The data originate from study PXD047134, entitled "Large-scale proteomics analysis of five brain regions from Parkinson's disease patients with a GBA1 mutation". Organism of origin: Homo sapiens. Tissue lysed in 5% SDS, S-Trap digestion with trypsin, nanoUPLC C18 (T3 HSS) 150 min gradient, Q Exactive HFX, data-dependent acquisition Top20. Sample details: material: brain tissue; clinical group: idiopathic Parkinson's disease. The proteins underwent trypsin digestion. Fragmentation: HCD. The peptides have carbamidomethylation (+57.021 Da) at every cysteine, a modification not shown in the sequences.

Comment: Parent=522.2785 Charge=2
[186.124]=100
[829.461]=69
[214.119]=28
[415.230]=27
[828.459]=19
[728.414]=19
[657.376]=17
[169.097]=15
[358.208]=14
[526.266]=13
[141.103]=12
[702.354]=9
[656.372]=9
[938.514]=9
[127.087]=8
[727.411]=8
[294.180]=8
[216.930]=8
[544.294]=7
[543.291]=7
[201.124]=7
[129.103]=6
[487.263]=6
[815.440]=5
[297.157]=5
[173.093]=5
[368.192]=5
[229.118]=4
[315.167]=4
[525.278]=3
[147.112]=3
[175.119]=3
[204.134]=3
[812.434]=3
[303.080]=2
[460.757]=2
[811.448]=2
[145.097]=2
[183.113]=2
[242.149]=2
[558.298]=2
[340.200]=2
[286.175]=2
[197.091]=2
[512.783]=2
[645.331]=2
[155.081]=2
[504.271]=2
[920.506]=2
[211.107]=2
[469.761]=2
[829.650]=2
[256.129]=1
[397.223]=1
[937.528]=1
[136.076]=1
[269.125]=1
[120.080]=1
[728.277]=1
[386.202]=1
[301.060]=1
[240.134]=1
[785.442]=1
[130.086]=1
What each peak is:
175.119	y1
487.263	y5
558.298	y6
645.331	y7
702.354	y8
815.440	y9
229.118	b2
211.107	b2-H2O
201.124	a2
Peptide: EVLGSAPSGAR, good
PTMs: none
Formula: C43H74N14O16
Theoretical neutral mass: 1042.5407 Da
Precursor mass error: +1.7 ppm
Source protein: Calcium-dependent secretion activator 1 (CADPS, Q9ULU8)
Order not shown by the fragments: E1-V2, P7-A10
Looks chimeric with: NVTAIQGPGGK/2 at m/z 521.29, with y1 147.112, y2 204.134, b2 214.119, b3 315.167, y4 358.208, b4 386.202, y5 415.230, y6 543.291, y7 656.372, y8 727.411, y9 828.459